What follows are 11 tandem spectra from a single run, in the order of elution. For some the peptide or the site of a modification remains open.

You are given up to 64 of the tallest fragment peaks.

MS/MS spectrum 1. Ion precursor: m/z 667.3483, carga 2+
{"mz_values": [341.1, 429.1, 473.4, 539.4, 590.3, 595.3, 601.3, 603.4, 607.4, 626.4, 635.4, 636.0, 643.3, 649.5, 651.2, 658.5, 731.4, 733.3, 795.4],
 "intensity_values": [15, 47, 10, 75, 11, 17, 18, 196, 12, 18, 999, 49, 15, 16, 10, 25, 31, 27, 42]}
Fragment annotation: none
Hits: no reliable match

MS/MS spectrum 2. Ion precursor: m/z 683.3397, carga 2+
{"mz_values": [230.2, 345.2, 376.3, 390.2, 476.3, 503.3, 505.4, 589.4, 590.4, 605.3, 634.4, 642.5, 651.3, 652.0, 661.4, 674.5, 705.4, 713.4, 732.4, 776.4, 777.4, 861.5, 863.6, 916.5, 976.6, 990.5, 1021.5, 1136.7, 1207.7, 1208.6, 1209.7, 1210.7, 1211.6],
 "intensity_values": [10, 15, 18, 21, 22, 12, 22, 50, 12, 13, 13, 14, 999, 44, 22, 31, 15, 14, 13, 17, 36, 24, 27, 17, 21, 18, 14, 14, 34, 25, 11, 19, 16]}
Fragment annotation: y6 (777.4), b1 +[TMT6plex]-D (345.2), b2 +M (476.3), b3 +I (589.4), b6 +PTE (916.5), precursor-H2O^2 (674.5), b3 isotope (590.4)
Hits:
#1 [TMT6plex]-DMIPTEM[Oxidation]QR, probability 0.90

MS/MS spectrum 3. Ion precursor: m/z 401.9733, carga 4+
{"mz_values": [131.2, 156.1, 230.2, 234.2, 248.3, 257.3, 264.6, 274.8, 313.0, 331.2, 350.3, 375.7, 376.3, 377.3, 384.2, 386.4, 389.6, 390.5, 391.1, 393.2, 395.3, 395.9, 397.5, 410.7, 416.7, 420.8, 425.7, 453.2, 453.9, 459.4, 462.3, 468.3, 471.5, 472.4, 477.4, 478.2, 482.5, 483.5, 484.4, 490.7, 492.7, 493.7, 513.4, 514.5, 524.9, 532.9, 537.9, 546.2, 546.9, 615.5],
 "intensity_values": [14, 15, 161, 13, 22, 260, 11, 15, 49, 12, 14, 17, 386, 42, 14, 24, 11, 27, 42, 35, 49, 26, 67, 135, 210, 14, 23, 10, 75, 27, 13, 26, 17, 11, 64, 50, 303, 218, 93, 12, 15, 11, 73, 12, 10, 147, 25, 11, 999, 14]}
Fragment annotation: none
Hits: no confident match

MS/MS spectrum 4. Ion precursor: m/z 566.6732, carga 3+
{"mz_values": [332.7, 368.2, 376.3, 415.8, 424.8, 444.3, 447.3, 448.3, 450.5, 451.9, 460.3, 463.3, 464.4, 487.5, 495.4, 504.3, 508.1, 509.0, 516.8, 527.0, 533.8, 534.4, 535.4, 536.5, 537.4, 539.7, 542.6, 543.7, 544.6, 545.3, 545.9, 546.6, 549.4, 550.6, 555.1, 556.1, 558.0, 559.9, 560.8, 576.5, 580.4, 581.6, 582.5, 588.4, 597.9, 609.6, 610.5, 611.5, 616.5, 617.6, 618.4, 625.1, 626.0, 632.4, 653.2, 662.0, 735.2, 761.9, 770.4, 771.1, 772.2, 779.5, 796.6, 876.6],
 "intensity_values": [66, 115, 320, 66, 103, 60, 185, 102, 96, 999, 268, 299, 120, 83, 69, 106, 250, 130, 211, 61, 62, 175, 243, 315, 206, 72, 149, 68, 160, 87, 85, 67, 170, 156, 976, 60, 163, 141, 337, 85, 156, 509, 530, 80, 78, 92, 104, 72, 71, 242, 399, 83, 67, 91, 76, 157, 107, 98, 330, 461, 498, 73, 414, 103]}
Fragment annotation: none
Hits: unknown

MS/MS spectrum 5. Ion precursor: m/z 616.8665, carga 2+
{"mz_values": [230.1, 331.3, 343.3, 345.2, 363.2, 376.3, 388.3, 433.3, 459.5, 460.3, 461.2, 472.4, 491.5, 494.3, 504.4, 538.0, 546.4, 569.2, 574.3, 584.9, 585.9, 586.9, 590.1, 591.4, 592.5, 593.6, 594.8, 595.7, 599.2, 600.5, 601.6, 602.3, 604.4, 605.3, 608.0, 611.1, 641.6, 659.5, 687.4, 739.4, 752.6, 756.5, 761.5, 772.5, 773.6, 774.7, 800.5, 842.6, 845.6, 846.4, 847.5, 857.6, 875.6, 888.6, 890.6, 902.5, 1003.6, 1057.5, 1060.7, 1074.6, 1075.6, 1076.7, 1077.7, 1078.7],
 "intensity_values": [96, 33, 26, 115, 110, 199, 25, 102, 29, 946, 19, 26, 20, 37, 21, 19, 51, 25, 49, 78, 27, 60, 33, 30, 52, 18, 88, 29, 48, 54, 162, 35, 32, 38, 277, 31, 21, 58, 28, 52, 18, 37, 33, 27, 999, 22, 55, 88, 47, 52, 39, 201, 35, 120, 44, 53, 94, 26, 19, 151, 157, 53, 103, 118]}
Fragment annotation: none
Hits: none found

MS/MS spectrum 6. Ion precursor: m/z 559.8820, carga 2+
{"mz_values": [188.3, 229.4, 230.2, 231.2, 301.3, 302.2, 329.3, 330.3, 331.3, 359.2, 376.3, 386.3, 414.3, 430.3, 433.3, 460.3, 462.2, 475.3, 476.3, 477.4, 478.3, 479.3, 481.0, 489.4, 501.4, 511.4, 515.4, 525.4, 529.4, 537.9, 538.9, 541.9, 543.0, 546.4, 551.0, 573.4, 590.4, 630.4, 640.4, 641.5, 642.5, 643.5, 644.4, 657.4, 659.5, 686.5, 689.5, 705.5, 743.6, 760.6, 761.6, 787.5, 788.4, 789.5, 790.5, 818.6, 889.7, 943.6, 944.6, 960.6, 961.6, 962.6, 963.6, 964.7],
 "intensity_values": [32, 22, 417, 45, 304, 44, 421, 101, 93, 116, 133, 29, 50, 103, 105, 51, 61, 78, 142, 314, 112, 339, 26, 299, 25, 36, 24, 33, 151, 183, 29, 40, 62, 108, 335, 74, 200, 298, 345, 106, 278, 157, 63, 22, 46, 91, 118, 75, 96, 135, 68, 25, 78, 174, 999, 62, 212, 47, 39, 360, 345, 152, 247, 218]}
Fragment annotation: none
Hits: none found

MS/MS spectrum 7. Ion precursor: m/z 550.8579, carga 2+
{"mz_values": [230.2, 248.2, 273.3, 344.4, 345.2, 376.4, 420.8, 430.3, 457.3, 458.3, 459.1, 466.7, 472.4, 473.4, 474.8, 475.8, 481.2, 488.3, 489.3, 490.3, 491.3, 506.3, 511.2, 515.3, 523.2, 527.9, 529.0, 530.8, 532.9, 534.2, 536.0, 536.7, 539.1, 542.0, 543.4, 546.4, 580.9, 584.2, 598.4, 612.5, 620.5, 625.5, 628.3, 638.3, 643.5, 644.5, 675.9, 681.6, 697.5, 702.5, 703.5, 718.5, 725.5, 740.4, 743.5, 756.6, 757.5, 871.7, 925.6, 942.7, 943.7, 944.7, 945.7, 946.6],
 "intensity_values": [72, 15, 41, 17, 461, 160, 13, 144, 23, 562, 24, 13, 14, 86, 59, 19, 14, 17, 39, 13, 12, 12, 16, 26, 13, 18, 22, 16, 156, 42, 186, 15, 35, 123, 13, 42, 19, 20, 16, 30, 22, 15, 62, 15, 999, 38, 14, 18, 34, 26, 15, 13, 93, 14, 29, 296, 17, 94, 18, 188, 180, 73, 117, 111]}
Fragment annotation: none
Hits: unknown

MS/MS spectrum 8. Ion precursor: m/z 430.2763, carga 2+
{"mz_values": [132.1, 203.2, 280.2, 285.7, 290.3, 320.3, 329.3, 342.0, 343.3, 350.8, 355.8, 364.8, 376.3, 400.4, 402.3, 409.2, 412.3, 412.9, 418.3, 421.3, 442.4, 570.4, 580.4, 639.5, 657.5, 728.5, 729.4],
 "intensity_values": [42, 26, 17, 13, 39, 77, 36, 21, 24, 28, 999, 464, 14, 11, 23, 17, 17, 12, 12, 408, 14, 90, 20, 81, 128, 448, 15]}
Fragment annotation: y1 +L (132.1), y3 +TG (290.3), b1 +[TMT6plex]-V (329.3), b2 +A (400.4), b4 +GI (570.4), b6 +TG (728.5), y5-H2O (442.4), precursor-H2O^2 (421.3), b6 isotope (729.4)
Hits:
#1 [TMT6plex]-VAGITGL, probability 0.20
#2 [TMT6plex]-VAGITGI, probability 0.15
These differ only by I and L, which have the same mass.

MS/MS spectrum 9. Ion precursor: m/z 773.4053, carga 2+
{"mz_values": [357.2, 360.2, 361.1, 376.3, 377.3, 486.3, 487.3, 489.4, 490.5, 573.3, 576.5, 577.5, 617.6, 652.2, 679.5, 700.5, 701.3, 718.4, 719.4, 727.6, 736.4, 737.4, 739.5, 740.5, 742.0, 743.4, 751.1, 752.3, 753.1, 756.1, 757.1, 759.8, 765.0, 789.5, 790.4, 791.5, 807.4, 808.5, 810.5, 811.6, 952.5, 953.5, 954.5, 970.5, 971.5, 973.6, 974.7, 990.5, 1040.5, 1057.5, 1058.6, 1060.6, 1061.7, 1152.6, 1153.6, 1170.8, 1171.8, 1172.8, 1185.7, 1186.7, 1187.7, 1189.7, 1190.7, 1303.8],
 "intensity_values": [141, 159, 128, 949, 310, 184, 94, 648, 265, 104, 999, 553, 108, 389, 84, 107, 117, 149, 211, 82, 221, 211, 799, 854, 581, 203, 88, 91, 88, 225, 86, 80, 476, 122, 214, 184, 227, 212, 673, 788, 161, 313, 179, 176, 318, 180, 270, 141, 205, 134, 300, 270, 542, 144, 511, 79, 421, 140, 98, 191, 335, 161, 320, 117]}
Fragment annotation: none
Hits: none found

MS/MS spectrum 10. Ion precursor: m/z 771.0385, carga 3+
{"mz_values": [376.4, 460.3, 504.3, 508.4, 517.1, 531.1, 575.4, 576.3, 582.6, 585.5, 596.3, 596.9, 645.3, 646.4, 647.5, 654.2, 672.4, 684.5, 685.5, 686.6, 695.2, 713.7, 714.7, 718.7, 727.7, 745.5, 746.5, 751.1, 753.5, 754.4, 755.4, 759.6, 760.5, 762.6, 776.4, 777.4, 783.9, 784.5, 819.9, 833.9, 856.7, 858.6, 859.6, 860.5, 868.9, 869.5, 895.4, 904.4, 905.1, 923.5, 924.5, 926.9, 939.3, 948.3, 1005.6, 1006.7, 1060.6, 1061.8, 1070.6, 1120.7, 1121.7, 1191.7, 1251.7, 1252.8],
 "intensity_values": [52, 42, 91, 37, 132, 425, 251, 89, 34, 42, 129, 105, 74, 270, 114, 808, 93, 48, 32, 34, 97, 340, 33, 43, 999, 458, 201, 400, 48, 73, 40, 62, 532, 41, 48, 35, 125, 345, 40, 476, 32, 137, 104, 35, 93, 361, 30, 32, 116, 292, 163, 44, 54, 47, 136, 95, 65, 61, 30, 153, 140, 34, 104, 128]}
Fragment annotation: none
Hits: no confident match

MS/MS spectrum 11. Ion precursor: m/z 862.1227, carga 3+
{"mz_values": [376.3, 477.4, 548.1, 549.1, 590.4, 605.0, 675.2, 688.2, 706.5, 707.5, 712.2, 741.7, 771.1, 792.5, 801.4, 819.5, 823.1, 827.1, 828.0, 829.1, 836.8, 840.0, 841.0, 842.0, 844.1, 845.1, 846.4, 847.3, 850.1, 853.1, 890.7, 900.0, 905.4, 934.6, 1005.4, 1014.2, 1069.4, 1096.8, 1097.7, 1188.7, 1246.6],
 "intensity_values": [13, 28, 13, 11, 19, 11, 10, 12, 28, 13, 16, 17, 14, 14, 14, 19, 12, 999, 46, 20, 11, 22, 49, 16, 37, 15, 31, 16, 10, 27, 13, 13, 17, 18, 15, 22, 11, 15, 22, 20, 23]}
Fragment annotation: none
Hits: unknown

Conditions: Taxon: Homo sapiens. Experimental condition: run type: fraction series; strain: Jurkat; material: cells; health: T-cell acute lymphoblastic leukemia cell line; time: 4 hours; tmt channels: vehicle (DMSO) x3, ALV1 1 µM, ALV2 1 µM; fraction: 17. Peptides were generated by digestion with trypsin. Instrument: Orbitrap Fusion Lumos (fragmentation by CID). The fragment scans are low resolution (about ±0.5 m/z).